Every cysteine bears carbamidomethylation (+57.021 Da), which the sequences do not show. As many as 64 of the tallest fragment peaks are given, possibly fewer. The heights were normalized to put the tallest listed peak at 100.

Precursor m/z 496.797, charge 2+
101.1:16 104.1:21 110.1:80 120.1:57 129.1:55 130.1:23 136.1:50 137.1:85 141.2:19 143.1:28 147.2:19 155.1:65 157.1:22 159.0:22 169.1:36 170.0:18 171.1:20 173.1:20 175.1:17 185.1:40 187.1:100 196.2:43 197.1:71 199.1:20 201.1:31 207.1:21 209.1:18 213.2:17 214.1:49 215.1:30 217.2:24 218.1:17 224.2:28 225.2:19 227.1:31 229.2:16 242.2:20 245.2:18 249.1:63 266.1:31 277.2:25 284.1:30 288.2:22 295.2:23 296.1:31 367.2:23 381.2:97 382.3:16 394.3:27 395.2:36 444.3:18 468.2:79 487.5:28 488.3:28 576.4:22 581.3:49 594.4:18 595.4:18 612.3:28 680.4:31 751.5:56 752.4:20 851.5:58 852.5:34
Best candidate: QLAVISPEK[Label:13C(6)15N(2)] 99%
Formula: C38[13C]6H77N9[15N]2O14
Theoretical neutral mass: 991.5793 Da
Intensity explained: 36%
Cleavages seen: 7 of 8
Source protein: Zinc finger RNA-binding protein (ZFR, Q96KR1)
Measured neutral mass: 991.579 Da
Fragment assignments: 381.2 (y3) | 137.1 (y1-18) | 468.2 (y4) | 155.1 (y1) | 751.5 (y7) | 214.1 (a2) | 581.3 (y5) | 680.4 (y6) | 296.1 (b3-17) | 284.1 (y2) | 224.2 (b2-18) | 612.3 (b6) | 394.3 (b4-18) | 295.2 (b3-18) | 242.2 (b2) | 752.4 (y7 M+1) | 595.4 (b6-17) | 594.4 (b6-18) | 101.1 (a1) | 382.3 (y3 M+1)

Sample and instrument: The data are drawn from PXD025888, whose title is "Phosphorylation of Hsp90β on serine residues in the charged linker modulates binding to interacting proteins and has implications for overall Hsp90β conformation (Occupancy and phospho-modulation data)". The sample material stems from Homo sapiens. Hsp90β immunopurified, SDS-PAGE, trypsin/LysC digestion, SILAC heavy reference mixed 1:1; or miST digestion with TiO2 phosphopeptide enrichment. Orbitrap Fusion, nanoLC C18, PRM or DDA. MS/MS acquired on Orbitrap Fusion. Fragments were measured at unit resolution, so match them within 0.5 m/z.